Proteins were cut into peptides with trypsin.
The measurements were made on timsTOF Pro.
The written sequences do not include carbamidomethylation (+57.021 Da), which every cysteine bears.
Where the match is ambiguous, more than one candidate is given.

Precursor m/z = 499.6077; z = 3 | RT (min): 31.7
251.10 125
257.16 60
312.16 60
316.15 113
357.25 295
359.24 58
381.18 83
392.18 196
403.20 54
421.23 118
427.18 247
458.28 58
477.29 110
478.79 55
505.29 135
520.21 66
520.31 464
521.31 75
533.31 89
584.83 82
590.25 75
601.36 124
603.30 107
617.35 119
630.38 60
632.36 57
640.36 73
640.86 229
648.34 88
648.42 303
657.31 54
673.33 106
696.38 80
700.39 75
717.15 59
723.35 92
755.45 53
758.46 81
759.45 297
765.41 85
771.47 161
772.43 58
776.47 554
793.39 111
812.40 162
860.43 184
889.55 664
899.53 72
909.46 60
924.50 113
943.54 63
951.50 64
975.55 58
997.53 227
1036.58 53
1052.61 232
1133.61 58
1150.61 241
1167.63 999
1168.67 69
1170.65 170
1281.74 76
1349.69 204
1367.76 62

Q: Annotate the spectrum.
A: 257.16: internal QK; 312.16: b3-H2O; 357.25: y3; 392.18: internal LDY; 427.18: b4-H2O; 520.31: y4; 533.31: internal YIQK; 590.25: b5-H2O; 632.36: y10-NH3(2+); 640.86: y10(2+); 648.42: y5; 759.45: y6-NH3; 776.47: y6; 889.55: y7; 1052.61: y8; 1150.61: y9-NH3; 1167.63: y9; 1367.76: y11

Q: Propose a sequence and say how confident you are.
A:
* ESLDYIQKYPLK [almost certain]

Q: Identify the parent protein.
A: Acetate--CoA ligase (SAMN05444388_110127, A0A1M5SU46), residues 353 to 364 (not unique: other genes encoding it, 1).

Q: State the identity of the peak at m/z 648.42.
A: The signal at m/z 648.42 corresponds to y5, namely the last 5 residues (KYPLK), charge 1+.